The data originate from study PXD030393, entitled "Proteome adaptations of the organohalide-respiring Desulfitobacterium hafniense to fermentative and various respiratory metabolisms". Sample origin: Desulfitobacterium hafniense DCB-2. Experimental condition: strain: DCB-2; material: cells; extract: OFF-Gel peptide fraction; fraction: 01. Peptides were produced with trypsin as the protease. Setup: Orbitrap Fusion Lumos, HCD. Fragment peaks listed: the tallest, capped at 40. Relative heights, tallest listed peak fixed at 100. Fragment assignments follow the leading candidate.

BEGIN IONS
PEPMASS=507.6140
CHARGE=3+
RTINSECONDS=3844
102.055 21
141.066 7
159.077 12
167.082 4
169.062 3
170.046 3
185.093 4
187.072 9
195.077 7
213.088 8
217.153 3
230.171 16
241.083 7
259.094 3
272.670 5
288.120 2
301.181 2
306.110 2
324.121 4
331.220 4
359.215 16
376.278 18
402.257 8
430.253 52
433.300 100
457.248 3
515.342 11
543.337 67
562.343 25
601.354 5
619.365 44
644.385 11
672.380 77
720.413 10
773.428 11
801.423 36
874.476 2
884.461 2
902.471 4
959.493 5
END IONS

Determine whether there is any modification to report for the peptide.
Yes, this peptide carries a TMT 6/10/11-plex tag on the N-terminus and a TMT 6/10/11-plex tag on K10.

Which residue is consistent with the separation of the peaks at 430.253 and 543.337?
The spacing of 113.084 matches leucine or isoleucine (L/I), whose residue mass is 113.084.

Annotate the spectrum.
- y(1), 376.278
- y(2), 433.300
- y(2)^2, 217.153
- y(3), 562.343
- y(4), 619.365
- y(5), 720.413
- b(1), 359.215
- b(2), 430.253
- b(3), 543.337
- b(4), 672.380
- b(5), 801.423
- b(6), 902.471
- b(7), 959.493
- y(3)-18^2, 272.670
- y(4)-18, 601.354
- y(4)-18^2, 301.181
- b(6)-18, 884.461
- a(1), 331.220
- a(2), 402.257
- a(3), 515.342
- a(4), 644.385
- a(5), 773.428
- a(6), 874.476
- int. TG-18, 141.066
- int. TG, 159.077
- int. GE-18, 169.062
- int. GE, 187.072
- int. EE-18, 241.083
- int. EE, 259.094
- int. ETG, 288.120
- immonium E, 102.055
- cleaved tag, 230.171

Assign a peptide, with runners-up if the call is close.
(tmt)-EALEETGEGK(tmt)
Assignment confidence: 0.99
Next best: none close

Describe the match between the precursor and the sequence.
The deviation from the calculated m/z of 507.6118 is +4.3 ppm.